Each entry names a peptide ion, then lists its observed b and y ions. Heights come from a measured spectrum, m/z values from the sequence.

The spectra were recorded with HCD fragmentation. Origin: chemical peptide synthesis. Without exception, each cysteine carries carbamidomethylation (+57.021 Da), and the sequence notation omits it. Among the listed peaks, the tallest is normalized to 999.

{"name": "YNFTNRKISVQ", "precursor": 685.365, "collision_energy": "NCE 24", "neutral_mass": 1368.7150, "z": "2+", "peaks": [[612.330,999,"b10 2+"],[147.076,610,"y1"],[278.114,398,"b2"],[603.833,393,"y10 2+"],[546.812,292,"y9 2+"],[1037.553,205,"b8"],[333.177,196,"y3"],[246.145,183,"y2"],[519.280,174,"b8 2+"],[562.796,139,"b9 2+"],[1223.653,97,"b10"],[1092.616,81,"y9"],[924.469,77,"b7"],[945.548,76,"y8"],[425.182,73,"b3"],[1124.585,57,"b9"],[446.261,56,"y4"],[844.500,45,"y7"],[574.356,38,"y5"],[796.374,37,"b6"],[473.277,32,"y8 2+"],[462.738,29,"b7 2+"],[526.230,25,"b4"],[730.457,21,"y6"],[1206.659,18,"y10"],[422.754,6,"y7 2+"]]}

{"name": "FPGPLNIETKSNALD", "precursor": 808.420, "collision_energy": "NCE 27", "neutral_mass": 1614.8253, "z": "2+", "peaks": [[734.886,999,"y14 2+"],[741.901,576,"b14 2+"],[685.359,359,"b13 2+"],[868.456,263,"b8"],[877.426,233,"y8"],[1371.711,187,"y13"],[739.414,185,"b7"],[1097.599,176,"b10"],[969.504,174,"b9"],[649.841,164,"b12 2+"],[686.359,163,"y13 2+"],[748.384,151,"y7"],[245.128,147,"b2"],[1104.553,147,"y10"],[990.510,142,"y9"],[247.129,130,"y2"],[626.330,122,"b6"],[512.287,105,"b5"],[302.150,98,"b3"],[657.849,98,"y12 2+"],[647.336,87,"y6"],[1314.690,84,"y12"],[592.819,64,"b11 2+"],[519.241,53,"y5"],[1184.631,51,"b11"],[1217.637,39,"y11"],[1369.711,34,"b13"],[318.166,30,"y3"],[1298.674,28,"b12"],[549.303,23,"b10 2+"],[432.209,20,"y4"],[399.203,17,"b4"]]}

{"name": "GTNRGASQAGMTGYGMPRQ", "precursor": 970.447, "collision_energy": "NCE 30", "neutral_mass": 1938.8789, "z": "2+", "peaks": [[897.412,999,"b18 2+"],[1511.673,506,"y15"],[1097.487,474,"y10"],[429.220,434,"b4"],[400.230,428,"y3"],[1540.663,402,"b16"],[1383.614,371,"y13"],[588.292,250,"y5"],[1168.524,239,"y11"],[1409.623,231,"b15"],[531.271,202,"y4"],[891.412,201,"y17 2+"],[808.377,189,"y7"],[909.425,185,"y8"],[147.076,134,"y1"]]}

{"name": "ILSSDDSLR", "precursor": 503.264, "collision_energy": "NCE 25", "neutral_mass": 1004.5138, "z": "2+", "peaks": [[779.353,999,"y7"],[227.175,327,"b2"],[892.437,122,"y8"],[692.321,92,"y6"],[605.289,35,"y5"],[490.262,34,"y4"],[314.207,32,"b3"],[446.722,30,"y8 2+"],[375.235,27,"y3"],[390.180,15,"y7 2+"],[175.119,10,"y1"],[346.664,3,"y6 2+"],[516.266,3,"b5"],[288.203,3,"y2"],[631.293,1,"b6"],[401.239,1,"b4"]]}

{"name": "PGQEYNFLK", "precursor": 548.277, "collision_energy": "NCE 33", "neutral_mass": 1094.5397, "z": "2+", "peaks": [[998.494,999,"y8"],[147.113,624,"y1"],[155.081,436,"b2"],[283.140,402,"b3"],[684.372,388,"y5"],[813.414,338,"y6"],[260.197,333,"y2"],[689.289,295,"b6"],[412.183,251,"b4"],[521.308,219,"y4"],[941.473,215,"y7"],[836.357,214,"b7"],[407.265,214,"y3"],[575.246,103,"b5"],[949.441,45,"b8"],[261.158,38,"y4 2+"],[471.240,24,"y7 2+"]]}

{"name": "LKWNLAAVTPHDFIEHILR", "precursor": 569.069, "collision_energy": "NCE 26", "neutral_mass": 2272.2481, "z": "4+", "peaks": [[638.844,999,"y10 2+"],[774.420,549,"y13 2+"],[809.939,453,"y14 2+"],[689.367,431,"y11 2+"],[426.231,350,"y10 3+"],[738.902,271,"y12 2+"],[866.481,256,"y15 2+"],[242.186,240,"b2"],[797.467,237,"b7"],[590.317,225,"y9 2+"],[678.030,212,"y17 3+"],[896.535,136,"b8"],[401.287,131,"y3"],[499.295,111,"b9 2+"],[288.203,88,"y2"],[459.914,85,"y11 3+"],[624.997,85,"b16 3+"],[269.677,74,"y4 2+"],[516.616,71,"y13 3+"],[538.346,49,"y4"],[399.237,46,"b7 2+"],[1042.568,42,"y8"],[616.351,39,"b11 2+"],[540.295,38,"y14 3+"],[726.430,38,"b6"],[175.119,32,"y1"],[923.502,31,"y16 2+"],[393.880,30,"y9 3+"],[673.864,30,"b12 2+"],[542.309,30,"b4"]]}

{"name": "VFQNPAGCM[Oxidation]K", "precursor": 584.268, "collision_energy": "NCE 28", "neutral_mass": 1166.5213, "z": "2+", "peaks": [[679.290,999,"y6"],[793.333,555,"y7"],[921.392,309,"y8"],[247.144,239,"b2"],[375.203,210,"b3"],[511.200,209,"y4"],[534.734,151,"y9 2+"],[461.199,148,"y8 2+"],[340.149,130,"y6 2+"],[489.246,124,"b4"],[582.237,88,"y5"],[1068.460,51,"y9"],[454.179,39,"y3"],[294.148,37,"y2"],[147.113,27,"y1"],[397.170,16,"y7 2+"],[657.336,12,"b6"],[1021.423,6,"b9"],[586.298,5,"b5"],[714.357,4,"b7"]]}